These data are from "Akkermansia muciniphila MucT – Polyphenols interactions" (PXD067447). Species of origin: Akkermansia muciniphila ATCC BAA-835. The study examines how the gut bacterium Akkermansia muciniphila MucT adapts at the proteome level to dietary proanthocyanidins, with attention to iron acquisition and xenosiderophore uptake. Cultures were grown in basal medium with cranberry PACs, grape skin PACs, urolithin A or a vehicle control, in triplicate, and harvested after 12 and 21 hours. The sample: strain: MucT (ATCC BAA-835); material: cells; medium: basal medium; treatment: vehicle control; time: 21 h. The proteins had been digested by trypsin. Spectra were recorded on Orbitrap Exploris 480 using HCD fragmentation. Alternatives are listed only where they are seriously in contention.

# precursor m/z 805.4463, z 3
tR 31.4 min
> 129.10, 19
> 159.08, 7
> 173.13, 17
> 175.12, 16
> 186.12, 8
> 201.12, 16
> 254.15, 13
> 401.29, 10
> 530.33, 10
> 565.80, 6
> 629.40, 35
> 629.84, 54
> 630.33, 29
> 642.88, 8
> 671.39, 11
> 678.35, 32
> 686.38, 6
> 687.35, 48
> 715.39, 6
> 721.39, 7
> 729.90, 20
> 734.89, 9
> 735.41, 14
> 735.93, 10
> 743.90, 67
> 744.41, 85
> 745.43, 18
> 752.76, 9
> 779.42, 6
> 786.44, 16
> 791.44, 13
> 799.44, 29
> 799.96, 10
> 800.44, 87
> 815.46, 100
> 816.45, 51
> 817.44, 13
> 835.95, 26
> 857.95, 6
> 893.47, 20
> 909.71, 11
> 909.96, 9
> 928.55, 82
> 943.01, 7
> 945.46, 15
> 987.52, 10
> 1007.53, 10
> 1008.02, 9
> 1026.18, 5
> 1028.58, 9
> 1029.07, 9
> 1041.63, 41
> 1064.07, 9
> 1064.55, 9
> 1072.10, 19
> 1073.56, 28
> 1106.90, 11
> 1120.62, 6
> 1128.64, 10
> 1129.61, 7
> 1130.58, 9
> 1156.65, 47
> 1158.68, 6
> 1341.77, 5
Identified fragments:
175.12	y1
401.29	y3
530.33	y4
629.40	y5
815.46	y7
928.55	y8
1041.63	y9
1156.65	y10
642.88	y11^2+
1341.77	y12
671.39	y12^2+
799.96	y14^2+
1028.58	y18^2+
1072.10	y19^2+
1128.64	y20^2+
752.76	y20^3+
786.44	y21^3+
159.08	b2
945.46	b9
1073.56	b10
1130.58	b11
565.80	b11^2+
629.84	b12^2+
687.35	b13^2+
743.90	b14^2+
800.44	b15^2+
835.95	b16^2+
893.47	b17^2+
943.01	b18^2+
1007.53	b19^2+
1064.07	b20^2+
1120.62	b21^2+
254.15	b3-H2O
678.35	b13-H2O^2+
734.89	b14-H2O^2+
791.44	b15-H2O^2+
799.44	prec-H2O^3+
173.13	int(LS-CO)
186.12	int(KG)
201.12	int(LS)
Match: GTLSSVRDEKGKDILADVELLR
Confidence: secure
PTMs: none
Chemical formula: C103H180N30O36
Precursor error: -0.2 ppm
Bonds covered: 18 of 21
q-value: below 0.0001
From protein: Tryptophanase (Amuc_1995, B2UP35)
Position in protein: 395-416
Protein's organism: Akkermansia muciniphila
Measured neutral mass: 2413.317 Da